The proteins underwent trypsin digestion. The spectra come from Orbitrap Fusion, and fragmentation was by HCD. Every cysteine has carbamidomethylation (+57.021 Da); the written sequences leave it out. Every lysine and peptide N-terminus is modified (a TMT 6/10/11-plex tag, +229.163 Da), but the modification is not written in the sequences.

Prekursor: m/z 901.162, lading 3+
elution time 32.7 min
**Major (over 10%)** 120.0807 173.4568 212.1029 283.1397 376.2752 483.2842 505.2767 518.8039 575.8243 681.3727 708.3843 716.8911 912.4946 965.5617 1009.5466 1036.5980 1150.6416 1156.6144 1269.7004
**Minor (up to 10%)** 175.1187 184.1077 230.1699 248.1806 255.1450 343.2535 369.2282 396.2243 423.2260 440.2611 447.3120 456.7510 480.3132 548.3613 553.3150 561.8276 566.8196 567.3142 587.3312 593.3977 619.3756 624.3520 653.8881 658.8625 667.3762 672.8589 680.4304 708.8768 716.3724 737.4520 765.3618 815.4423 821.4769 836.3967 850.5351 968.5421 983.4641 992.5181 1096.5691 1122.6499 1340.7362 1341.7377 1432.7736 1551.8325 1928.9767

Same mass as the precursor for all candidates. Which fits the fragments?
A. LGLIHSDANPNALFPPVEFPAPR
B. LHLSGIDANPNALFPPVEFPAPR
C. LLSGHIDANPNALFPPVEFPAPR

B fits best. b and y ions matched to peaks: 25 for A, 30 for B and 27 for C.

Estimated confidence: 99%
Explained peaks: imm F 120.08 | y1 175.12 | internal NP-28 184.11 | internal NP 212.10 | tag ion 230.17 | y2-17 255.15 | internal ANP 283.14 | b1 343.25 | b5^2+ 369.23 | internal PNAL 396.22 | internal PPVE 423.23 | y4 440.26 | y8^2+ 456.75 | b2 480.31 | b7^2+ 483.28 | y9^2+ 505.28 | b8^2+ 518.80 | b9-18^2+ 566.82 | b9-17^2+ 567.31 | b9^2+ 575.82 | y5 587.33 | b3 593.40 | b10^2+ 624.35 | b11-17^2+ 672.86 | b4 680.43 | b11^2+ 681.37 | b12-17^2+ 708.38 | y6 716.37 | b12^2+ 716.89 | b5 737.45 | y7 815.44 | b6 850.54 | y8 912.49 | b7 965.56 | y9-17 992.52 | y9 1009.55 | b8 1036.60 | a9 1122.65 | b9 1150.64 | y10 1156.61 | y11 1269.70 | y12 1340.74 | y12 isotope 1341.74 | b12 1432.77 | y14 1551.83